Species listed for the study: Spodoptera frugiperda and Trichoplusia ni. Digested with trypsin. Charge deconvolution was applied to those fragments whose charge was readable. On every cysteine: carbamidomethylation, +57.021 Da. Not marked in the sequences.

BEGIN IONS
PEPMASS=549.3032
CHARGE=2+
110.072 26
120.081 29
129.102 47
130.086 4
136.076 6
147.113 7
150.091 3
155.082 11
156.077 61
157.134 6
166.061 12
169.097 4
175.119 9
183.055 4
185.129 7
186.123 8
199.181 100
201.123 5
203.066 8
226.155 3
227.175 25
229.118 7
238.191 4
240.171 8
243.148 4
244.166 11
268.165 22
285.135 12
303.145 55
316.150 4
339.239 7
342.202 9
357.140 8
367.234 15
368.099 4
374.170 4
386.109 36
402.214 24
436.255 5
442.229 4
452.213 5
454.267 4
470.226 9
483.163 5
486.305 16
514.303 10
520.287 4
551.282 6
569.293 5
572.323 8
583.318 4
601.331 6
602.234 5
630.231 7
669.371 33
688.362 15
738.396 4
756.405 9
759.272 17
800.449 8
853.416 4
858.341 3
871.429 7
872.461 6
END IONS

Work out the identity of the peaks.
y1 +H	156.08
y2 +F	303.15
y3 +V	402.21
y5 +GI	572.32
y6 +P	669.37
y7 +S	756.41
y8 +D	871.43
b2 +IL	227.18
b3 +D	342.20
y2-H2O	285.14
y7-H2O	738.40
y8-H2O	853.42
a2	199.18
internal PG	155.08
internal LD-CO	201.12
internal DS	203.07
internal LD	229.12
internal PGI	268.17
internal LDS	316.15
internal DSPG	357.14
internal PGIV	367.23
internal PGIVF	514.30
imm. H	110.07
imm. F	120.08

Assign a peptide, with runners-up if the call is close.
{"ILDSPGIVFH": 0.99}

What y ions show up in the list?
y1, y2, y3, y5, y6, y7 and y8.

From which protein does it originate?
Guanine nucleotide-binding protein-like 3 homolog (LOC118281266, A0A2H1W0I7, Spodoptera frugiperda), residues 316 to 325.

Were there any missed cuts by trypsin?
No, none.

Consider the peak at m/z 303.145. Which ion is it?
The peak at m/z 303.145 is the ion y2, which here means the last 2 residues (FH), charge 1+.